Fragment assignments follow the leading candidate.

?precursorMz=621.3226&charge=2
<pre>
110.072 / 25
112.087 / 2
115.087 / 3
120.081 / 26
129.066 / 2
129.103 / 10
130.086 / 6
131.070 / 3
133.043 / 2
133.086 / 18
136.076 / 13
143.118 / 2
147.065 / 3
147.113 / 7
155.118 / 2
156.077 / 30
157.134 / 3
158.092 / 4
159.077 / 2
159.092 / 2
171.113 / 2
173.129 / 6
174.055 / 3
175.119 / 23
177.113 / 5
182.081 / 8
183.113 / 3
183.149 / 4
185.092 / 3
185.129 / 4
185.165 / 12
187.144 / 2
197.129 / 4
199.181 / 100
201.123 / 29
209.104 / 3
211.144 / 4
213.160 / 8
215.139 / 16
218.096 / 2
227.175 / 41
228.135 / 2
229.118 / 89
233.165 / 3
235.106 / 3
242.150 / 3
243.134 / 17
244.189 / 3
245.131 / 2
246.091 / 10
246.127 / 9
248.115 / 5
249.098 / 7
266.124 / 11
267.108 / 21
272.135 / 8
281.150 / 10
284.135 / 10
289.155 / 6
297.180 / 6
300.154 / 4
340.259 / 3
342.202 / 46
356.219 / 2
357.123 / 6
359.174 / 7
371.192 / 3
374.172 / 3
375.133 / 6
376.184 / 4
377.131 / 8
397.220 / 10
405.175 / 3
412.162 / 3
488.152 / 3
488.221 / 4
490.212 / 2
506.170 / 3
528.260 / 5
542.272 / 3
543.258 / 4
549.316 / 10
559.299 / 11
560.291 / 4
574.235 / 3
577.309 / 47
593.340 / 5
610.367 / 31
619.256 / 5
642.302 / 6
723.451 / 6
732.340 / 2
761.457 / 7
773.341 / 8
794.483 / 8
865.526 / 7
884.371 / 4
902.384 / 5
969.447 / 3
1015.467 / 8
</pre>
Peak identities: 156.08 = y1, 284.14 = y2, 397.22 = y3, 528.26 = y4, 642.30 = y5, 773.34 = y6, 902.38 = y7, 1015.47 = y8, 227.18 = b2, 340.26 = b3, 266.12 = y2-H2O, 267.11 = y2-NH3, 884.37 = y7-H2O, 199.18 = a2, 356.22 = internal ILE, 357.12 = internal EMN-H2O, 359.17 = internal NML, 374.17 = internal LEM, 375.13 = internal EMN, 377.13 = internal MNM, 490.21 = internal MNML, 506.17 = internal EMNM, 110.07 = immonium H
Possible identities:
- LILEMNMLQH (0.99)
Formula: C54H92N14O15S2
Monoisotopic mass: 1240.6308 Da
Matched intensity: 33%
Bonds covered: 8 of 9
Measured neutral mass: 1240.631 Da
Termini: one end was not made by the enzyme
Residues whose order the peaks leave open: none

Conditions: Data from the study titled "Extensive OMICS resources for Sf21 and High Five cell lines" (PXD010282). Species in the dataset: Spodoptera frugiperda and Trichoplusia ni. Enzymatic digestion was performed using trypsin. These are deconvoluted peaks, so an ion of higher charge, the precursor included, can appear at its 1+ m/z.